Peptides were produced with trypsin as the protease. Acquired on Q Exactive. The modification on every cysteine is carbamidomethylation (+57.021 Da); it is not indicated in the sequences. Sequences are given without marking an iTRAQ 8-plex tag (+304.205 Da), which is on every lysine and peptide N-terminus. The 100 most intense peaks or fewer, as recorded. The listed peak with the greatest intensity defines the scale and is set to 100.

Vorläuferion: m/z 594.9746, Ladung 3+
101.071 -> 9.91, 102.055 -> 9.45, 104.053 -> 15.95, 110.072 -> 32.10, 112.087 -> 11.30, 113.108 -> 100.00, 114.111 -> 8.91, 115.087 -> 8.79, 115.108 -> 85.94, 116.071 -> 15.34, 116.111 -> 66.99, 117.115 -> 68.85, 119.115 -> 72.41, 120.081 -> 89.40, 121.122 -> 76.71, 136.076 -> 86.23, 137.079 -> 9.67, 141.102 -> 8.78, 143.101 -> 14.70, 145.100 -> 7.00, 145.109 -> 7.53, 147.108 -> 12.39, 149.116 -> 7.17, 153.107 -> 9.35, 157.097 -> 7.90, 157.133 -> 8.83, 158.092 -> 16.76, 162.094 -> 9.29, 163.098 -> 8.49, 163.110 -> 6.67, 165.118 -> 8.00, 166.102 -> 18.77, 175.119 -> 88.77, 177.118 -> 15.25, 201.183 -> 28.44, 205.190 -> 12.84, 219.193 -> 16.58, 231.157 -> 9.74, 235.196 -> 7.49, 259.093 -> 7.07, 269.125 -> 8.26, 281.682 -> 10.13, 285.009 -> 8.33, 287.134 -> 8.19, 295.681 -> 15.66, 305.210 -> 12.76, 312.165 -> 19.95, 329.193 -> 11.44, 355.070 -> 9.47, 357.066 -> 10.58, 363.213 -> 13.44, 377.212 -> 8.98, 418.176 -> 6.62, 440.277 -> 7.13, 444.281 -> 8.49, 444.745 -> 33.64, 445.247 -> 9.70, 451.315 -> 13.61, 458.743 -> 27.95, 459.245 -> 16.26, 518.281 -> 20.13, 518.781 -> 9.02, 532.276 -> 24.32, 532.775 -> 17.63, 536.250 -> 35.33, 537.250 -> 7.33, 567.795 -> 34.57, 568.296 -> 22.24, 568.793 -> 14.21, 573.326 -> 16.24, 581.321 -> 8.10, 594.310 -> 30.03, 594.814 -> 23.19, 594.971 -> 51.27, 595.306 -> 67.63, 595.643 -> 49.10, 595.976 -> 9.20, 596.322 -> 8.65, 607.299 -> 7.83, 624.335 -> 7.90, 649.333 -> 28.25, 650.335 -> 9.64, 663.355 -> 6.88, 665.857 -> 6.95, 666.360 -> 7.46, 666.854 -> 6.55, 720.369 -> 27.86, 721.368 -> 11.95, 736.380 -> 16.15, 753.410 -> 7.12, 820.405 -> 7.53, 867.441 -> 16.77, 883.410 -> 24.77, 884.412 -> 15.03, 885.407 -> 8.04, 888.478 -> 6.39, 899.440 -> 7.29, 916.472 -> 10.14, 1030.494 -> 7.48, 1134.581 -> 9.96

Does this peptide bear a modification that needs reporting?
Nope.

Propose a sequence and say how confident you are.
REYYFAITMER, 0.99

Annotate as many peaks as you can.
175.119 y1, 536.250 y4, 649.333 y5, 720.369 y6, 867.441 y7, 1030.494 y8, 231.157 b1++, 295.681 b2++, 753.410 b3, 377.212 b3++, 916.472 b4, 458.743 b4++, 532.276 b5++, 1134.581 b6, 567.795 b6++, 624.335 b7++, 158.092 y1-NH3, 287.134 y2-NH3, 418.176 y3-NH3, 573.326 b2-NH3, 736.380 b3-NH3, 899.440 b4-NH3, 665.857 b8-H2O++, 666.360 b8-NH3++, 888.478 a4, 594.971 p+++, 102.055 Imm-E, 104.053 Imm-M, 112.087 Imm-R-NH3, 136.076 Imm-Y, 305.210 tag ion, 113.108 reporter, 114.111 reporter, 115.108 reporter, 116.111 reporter, 117.115 reporter, 119.115 reporter, 121.122 reporter, 137.079 Imm-Y isotope, 459.245 b4++ isotope, 532.775 b5++ isotope, 537.250 y4 isotope, 568.296 b6++ isotope, 568.793 b6++ 2nd isotope, 595.306 p+++ isotope, 595.643 p+++ 2nd isotope, 595.976 p+++ 3rd isotope, 650.335 y5 isotope, 721.368 y6 isotope

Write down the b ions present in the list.
b1, b2, b3, b4, b5, b6 and b7.

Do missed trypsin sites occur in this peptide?
The missed-cleavage count is 1, with no cut after R1.

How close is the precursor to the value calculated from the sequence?
Calculated m/z 594.9765 implies an error of -3.2 ppm.

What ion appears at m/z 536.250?
m/z 536.250 is assigned as y4, that is, the last 4 residues (TMER), charge 1+.